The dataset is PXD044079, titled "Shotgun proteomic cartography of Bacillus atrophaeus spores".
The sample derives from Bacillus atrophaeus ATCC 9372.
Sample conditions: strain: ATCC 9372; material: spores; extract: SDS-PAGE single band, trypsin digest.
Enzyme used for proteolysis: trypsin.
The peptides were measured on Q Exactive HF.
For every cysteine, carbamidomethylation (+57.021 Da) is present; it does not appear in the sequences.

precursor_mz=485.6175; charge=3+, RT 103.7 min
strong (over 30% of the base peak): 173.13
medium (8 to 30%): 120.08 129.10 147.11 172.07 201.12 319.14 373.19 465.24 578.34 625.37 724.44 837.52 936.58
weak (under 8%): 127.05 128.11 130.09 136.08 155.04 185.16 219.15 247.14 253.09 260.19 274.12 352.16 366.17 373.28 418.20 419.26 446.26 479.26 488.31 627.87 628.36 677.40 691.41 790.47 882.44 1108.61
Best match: SLGNFVLVHDIIK (firm)
Modified residues: none; Calculated mass: 1453.8293 Da; Precursor mass error: +0.9 ppm; Backbone bonds with an ion: 9 of 12; Protein match: Cysteine--tRNA ligase (cysS, A0ABM5M3E5); Position in protein: 270-282; Species: Bacillus atrophaeus; Measured neutral mass: 1453.831 Da
Annotated peaks: 120.08 imm. F; 129.10 y1-H2O; 130.09 y1-NH3; 147.11 y1; 172.07 int. GN; 173.13 a2; 201.12 b2; 219.15 int. FV-CO; 247.14 int. FV; 253.09 int. HD; 260.19 y2; 319.14 int. GNF; 352.16 int. VHD; 366.17 int. HDI; 373.28 y3; 418.20 int. GNFV; 419.26 y7++; 465.24 int. LVHD; 479.26 int. HDII; 488.31 y4; 625.37 y5; 627.87 y11++; 724.44 y6; 837.52 y7; 936.58 y8